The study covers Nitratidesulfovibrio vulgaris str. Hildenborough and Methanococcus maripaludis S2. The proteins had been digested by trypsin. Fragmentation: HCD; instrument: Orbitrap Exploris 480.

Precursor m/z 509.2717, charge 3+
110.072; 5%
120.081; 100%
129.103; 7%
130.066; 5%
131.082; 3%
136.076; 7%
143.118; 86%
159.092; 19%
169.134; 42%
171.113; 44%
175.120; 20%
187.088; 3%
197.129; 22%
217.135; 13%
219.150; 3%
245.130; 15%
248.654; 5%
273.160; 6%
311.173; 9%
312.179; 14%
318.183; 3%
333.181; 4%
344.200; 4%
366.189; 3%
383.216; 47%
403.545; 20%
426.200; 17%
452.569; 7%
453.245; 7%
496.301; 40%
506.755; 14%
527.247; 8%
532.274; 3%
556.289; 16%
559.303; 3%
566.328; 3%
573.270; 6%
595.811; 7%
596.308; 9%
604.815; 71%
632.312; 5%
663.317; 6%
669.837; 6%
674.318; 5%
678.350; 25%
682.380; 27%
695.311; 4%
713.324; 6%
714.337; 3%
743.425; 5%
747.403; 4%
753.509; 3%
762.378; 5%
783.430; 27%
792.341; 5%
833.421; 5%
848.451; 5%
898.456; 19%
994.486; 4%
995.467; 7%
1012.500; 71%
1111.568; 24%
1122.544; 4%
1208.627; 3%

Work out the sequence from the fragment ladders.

A precursor at m/z 509.2717 with charge 3+ means a neutral mass of 1524.793 Da.

With water plus a proton (19.018) as the starting point, the y ladder from the C-terminus reads:
y1 175.120: +156.102 = R
y2 312.179: +137.059 = H
y3 383.216: +71.037 = A
y4 496.301: +113.085 = L/I
y5 682.380: +186.079 = W
y6 783.430: +101.050 = T
y7 898.456: +115.026 = D
y8 1012.500: +114.044 = N
y9 1111.568: +99.068 = V
y10 1208.627: +97.059 = P
From the end of the y ladder to the whole peptide (MH+): 317.17 = an unread stretch

We read the b series from the N-terminus, starting from a proton (1.007):
b2 171.113: +170.106 = possibly A + V, or G + L/I
b3 318.183: +147.070 = F

Result: <gap 170.106>FPVNDTWLAHR, incomplete where a mass is shown. L = Leu or Ile.

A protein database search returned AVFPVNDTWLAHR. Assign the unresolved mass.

AV accounts for the 170.106 gap (calc. 170.106).
Calculated mass 1524.784 Da; observed 1524.793 Da.

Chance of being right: 99%
What each peak is: imm F 120.08, a2 143.12, y10 2+ 604.82, y8 1012.50, y3 383.22, b2 171.11, PV-CO internal 169.13, y4 496.30, y6 783.43, y5 682.38, y11 2+ 678.35, y9 1111.57, PV internal 197.13, y10 3+ 403.55, y1 175.12, y7 898.46, imm W 159.09, PVND internal 426.20, y9 2+ 556.29, FP internal 245.13, y2 312.18, y8 2+ 506.76, FP-CO internal 217.14, y10-H2O 2+ iso1 596.31, PVN internal 311.17, PVNDT internal 527.25, y11 3+ 452.57, y10-H2O 2+ 595.81, y8-NH3 995.47, y11-NH3 2+ 669.84, PVNDTW internal 713.32, y4 2+ 248.65, imm H 110.07, VFP internal 344.20, y5-NH3 2+ 333.18, y8-H2O 994.49, b3 318.18, y3-NH3 366.19, y10 1208.63